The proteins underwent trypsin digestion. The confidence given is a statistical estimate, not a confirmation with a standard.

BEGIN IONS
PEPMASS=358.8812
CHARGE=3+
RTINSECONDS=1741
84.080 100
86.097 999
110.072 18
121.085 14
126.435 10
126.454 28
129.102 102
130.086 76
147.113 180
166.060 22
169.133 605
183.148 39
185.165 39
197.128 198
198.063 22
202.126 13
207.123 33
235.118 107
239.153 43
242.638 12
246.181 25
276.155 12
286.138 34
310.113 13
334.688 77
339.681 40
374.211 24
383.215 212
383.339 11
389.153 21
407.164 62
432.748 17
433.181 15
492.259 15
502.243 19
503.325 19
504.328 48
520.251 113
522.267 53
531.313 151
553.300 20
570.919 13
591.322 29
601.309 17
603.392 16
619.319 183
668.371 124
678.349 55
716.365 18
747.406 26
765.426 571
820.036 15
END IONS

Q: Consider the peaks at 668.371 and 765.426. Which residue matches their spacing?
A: The gap amounts to 97.055; the matching residue is proline (P) at residue mass 97.053.

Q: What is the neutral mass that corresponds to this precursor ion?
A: It is 1073.622 Da, since (m/z − 1.00728) × 3 gives that value.

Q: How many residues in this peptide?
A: Number of residues: 10.

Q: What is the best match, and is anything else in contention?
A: LPVPHGDLVK, 0.99

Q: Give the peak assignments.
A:
84.080: K-NH3 immonium
86.097: L/I immonium
110.072: H immonium
129.102: y1-H2O
130.086: y1-NH3
147.113: y1
169.133: int. PV-CO
183.148: a2
197.128: int. PV
207.123: int. PH-CO
235.118: int. PH
246.181: y2
286.138: int. GDL
310.113: int. HGD
334.688: y6^2
374.211: y7-H2O^2
383.215: y7^2
407.164: int. PHGD
432.748: y8^2
520.251: int. PHGDL
531.313: y5
619.319: int. PHGDLV
668.371: y6
716.365: b7
747.406: y7-H2O
765.426: y7